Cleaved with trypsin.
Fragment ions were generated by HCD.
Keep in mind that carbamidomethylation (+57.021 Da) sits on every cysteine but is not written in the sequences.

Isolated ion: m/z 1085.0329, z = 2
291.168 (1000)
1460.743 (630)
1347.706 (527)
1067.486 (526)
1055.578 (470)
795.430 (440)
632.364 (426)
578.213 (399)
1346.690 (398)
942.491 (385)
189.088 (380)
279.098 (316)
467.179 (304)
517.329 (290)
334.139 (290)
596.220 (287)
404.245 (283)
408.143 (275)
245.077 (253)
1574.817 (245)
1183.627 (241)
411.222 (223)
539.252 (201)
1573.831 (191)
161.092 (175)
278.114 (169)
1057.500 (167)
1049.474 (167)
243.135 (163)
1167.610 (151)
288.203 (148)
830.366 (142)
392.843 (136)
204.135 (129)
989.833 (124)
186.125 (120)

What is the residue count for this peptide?
Its length is 18 residues.

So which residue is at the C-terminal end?
K = lysine.

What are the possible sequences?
{"STYDEINYQLFYDLISGK": 0.90}

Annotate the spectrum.
mz,ion
161.092,a2
186.125,y2-H2O
189.088,b2
204.135,y2
243.135,internal-EI
245.077,internal-DE
278.114,internal-NY
279.098,internal-YD
291.168,y3
334.139,b3-H2O
404.245,y4
408.143,internal-YDE
467.179,b4
517.329,y5
539.252,internal-LFYD
578.213,b5-H2O
596.220,b5
632.364,y6
795.430,y7
942.491,y8
1055.578,y9
1183.627,y10
1346.690,y11
1460.743,y12
1573.831,y13

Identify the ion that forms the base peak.
The ion observed at m/z 291.168 is y3. It represents the last 3 residues (SGK), charge 1+.